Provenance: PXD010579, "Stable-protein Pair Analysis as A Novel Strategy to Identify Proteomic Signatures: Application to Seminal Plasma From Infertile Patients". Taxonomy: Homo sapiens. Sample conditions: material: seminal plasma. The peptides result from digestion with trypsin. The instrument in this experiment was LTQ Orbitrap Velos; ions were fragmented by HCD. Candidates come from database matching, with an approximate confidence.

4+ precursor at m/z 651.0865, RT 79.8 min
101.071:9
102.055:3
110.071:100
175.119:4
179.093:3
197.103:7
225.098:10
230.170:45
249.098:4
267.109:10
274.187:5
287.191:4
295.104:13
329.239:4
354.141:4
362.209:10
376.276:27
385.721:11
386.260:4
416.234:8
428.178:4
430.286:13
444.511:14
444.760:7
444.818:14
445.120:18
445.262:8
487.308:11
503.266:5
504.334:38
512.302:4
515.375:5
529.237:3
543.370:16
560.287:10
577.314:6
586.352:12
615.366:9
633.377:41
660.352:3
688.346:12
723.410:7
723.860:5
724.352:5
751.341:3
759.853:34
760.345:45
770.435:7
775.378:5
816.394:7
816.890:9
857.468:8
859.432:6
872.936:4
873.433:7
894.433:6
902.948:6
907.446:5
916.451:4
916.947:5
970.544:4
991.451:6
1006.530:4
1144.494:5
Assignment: [TMT6plex]-GESGQSTNREQDLLSHEQK[TMT6plex]
Conf.: confident, 99%
Mods: a TMT 6/10/11-plex tag on the N-terminus and a TMT 6/10/11-plex tag on K19 | Chemical formula: C101[13C]8H179N31[15N]2O40 | Theoretical neutral mass: 2600.3196 Da | Mass error: -1.0 ppm | Intensity explained: 65% | Bonds covered: 13 of 18 | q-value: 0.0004 | Protein match: Semenogelin-1 (SEMG1, P04279) | Position in protein: 405-423 | Protein's organism: Homo sapiens
Fragment assignments:
101.071:9 <Imm-Q>
102.055:3 <Imm-E>
110.071:100 <Imm-H>
175.119:4 <n/a>
179.093:3 <n/a>
197.103:7 <SH-CO internal>
225.098:10 <SH internal>
230.170:45 <intact tag>
249.098:4 <HE-H2O internal>
267.109:10 <HE internal>
274.187:5 <n/a>
287.191:4 <b1>
295.104:13 <n/a>
329.239:4 <n/a>
354.141:4 <SHE internal>
362.209:10 <n/a>
376.276:27 <y1>
385.721:11 <y4 2+>
386.260:4 <n/a>
416.234:8 <b2>
428.178:4 <n/a>
430.286:13 <n/a>
444.511:14 <n/a>
444.760:7 <n/a>
444.818:14 <n/a>
445.120:18 <n/a>
445.262:8 <n/a>
487.308:11 <y2-NH3>
503.266:5 <b3>
504.334:38 <y2>
512.302:4 <n/a>
515.375:5 <n/a>
529.237:3 <REQD internal>
543.370:16 <n/a>
560.287:10 <b4>
577.314:6 <n/a>
586.352:12 <n/a>
615.366:9 <y3-H2O>
633.377:41 <y3>
660.352:3 <a5>
688.346:12 <b5>
723.410:7 <n/a>
723.860:5 <n/a>
724.352:5 <n/a>
751.341:3 <b12-NH3 2+>
759.853:34 <b12 2+>
760.345:45 <n/a>
770.435:7 <y4>
775.378:5 <b6>
816.394:7 <b13 2+>
816.890:9 <b13 2+ isotope>
857.468:8 <y5>
859.432:6 <n/a>
872.936:4 <b14 2+>
873.433:7 <b14 2+ isotope>
894.433:6 <n/a>
902.948:6 <n/a>
907.446:5 <b15-H2O 2+>
916.451:4 <b15 2+>
916.947:5 <b15 2+ isotope>
970.544:4 <y6>
991.451:6 <n/a>
1006.530:4 <n/a>
1144.494:5 <n/a>